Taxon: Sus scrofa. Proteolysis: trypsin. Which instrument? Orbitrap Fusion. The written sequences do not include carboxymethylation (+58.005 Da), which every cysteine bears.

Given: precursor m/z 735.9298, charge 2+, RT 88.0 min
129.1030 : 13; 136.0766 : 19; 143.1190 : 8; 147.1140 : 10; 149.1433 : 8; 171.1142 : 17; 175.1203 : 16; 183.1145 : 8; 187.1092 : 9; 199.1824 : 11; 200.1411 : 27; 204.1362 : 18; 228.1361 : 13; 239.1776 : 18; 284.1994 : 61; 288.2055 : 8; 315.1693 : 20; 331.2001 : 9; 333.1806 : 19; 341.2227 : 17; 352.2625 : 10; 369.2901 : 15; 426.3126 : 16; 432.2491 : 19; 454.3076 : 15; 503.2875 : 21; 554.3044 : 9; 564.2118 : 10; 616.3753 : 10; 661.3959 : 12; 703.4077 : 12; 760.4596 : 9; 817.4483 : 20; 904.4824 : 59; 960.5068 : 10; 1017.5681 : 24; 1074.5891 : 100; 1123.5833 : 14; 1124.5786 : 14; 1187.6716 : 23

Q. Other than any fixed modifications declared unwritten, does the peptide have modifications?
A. Modifications to report: none.

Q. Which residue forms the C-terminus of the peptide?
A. Lysine, i.e. K.

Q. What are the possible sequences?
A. LGLLGLSNSLAVEGK - secure, 99%

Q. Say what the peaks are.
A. y1-H2O at 129.1030; a2 at 143.1190; y1 at 147.1140; b2 at 171.1142; y2-NH3 at 187.1092; y2 at 204.1362; b3 at 284.1994; y3-H2O at 315.1693; y3 at 333.1806; int. GLLG at 341.2227; a5 at 426.3126; y4 at 432.2491; b5 at 454.3076; y5 at 503.2875; y6 at 616.3753; y7 at 703.4077; y8 at 817.4483; y9 at 904.4824; y10 at 1017.5681; y11 at 1074.5891; y12 at 1187.6716